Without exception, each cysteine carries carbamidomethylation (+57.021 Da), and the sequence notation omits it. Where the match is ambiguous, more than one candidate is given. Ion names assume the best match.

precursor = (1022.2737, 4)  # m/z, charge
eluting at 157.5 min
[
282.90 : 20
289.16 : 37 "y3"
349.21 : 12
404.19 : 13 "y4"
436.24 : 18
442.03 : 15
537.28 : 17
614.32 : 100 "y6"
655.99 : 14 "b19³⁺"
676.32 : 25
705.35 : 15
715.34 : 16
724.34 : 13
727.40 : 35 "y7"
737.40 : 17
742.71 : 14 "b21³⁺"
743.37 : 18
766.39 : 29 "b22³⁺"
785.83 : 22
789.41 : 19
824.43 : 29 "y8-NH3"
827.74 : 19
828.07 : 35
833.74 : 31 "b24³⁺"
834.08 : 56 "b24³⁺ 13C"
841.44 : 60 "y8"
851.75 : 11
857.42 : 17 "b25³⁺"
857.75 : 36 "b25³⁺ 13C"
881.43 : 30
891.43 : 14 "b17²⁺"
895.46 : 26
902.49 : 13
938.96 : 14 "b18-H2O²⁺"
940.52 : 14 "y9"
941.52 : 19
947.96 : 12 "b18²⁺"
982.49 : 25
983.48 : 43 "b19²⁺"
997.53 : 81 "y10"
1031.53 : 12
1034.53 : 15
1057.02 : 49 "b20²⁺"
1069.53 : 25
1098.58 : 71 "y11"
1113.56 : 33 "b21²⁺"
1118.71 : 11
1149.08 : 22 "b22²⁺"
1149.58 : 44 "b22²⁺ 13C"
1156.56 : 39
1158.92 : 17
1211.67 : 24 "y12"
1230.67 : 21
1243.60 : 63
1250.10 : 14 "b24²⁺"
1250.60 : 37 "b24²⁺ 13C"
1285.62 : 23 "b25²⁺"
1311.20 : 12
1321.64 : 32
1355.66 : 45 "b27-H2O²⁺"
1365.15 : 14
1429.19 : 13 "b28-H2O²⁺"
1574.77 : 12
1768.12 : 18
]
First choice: [Gln->pyro-Glu]-QTHALGRPGEVEEVAHSIAFLASDAASFITGVNLPIDGGR
How sure: very likely
PTMs: cyclisation to pyroglutamate on the N-terminus | Chemical formula: C180H281N51O58 | Precursor error: +1.2 ppm | Bond coverage: 17 of 39 | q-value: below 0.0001 | Protein: Zgc:101858 (zgc:101858, A0A671XMP5) | Location: 249-288 | Species: Sparus aurata | Observed mass: 4085.066 Da
Probably co-isolated: LLDGEGGGSISSSSLSSSSLSSSSASTVTSTTK [z=3] - y3 349.21, y4 436.24, y5 537.28, y7 737.40, y9 895.46, y10 982.49, y11 1069.53, y12 1156.56, y13 1243.60

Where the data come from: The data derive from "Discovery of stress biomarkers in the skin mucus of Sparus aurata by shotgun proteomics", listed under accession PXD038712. Sample source (organism): Sparus aurata. Sample details: material: skin mucus; treatment: repeated net-handling. Proteins were proteolysed with trypsin. What were the spectra measured on? Q Exactive.